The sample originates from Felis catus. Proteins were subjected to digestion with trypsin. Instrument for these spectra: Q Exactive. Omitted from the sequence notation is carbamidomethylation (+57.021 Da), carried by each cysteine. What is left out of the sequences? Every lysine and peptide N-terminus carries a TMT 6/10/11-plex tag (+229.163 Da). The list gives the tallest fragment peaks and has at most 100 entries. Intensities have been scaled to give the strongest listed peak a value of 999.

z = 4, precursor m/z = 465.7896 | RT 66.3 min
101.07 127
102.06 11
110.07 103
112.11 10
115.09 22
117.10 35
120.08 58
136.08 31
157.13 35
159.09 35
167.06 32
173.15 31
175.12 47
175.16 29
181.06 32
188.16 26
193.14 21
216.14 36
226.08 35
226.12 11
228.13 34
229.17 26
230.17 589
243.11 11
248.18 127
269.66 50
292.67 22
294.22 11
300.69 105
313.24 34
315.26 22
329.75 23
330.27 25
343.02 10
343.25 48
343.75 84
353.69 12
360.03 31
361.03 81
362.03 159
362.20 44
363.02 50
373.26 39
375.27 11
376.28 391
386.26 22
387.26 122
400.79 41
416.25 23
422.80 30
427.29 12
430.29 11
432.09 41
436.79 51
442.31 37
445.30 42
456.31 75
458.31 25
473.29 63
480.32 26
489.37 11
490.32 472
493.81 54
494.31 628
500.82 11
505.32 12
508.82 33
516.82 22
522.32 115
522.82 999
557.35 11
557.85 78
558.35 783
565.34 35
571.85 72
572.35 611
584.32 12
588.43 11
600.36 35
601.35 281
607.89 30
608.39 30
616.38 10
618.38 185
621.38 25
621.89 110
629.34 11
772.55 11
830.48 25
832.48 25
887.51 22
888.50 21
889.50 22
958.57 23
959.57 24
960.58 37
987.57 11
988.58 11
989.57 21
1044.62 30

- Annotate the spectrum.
  376.28 = y1 | 490.32 = y2 | 618.38 = y3 | 416.25 = b1 | 387.26 = b2^2 | 436.79 = b3^2 | 494.31 = b4^2 | 1044.62 = b5 | 522.82 = b5^2 | 572.35 = b6^2 | 621.89 = b7^2 | 473.29 = y2-NH3 | 600.36 = y3-H2O | 601.35 = y3-NH3 | 228.13 = int VQ | 243.11 = int QN | 101.07 = immonium Q | 159.09 = immonium W | 230.17 = cleaved tag

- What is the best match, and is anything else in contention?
  WKVDGVVQNK
Probability: 0.99

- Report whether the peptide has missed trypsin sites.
  Yes: after K2 (1 in all).

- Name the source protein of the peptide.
  Ig kappa chain (A0A291NH26), residues 174 to 183 (not unique: other genes encoding it, 37).

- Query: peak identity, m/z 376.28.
  The peak at m/z 376.28 is assigned to y1, which represents the last residue (K), charge 1+.

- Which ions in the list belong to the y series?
  y1, y2 and y3.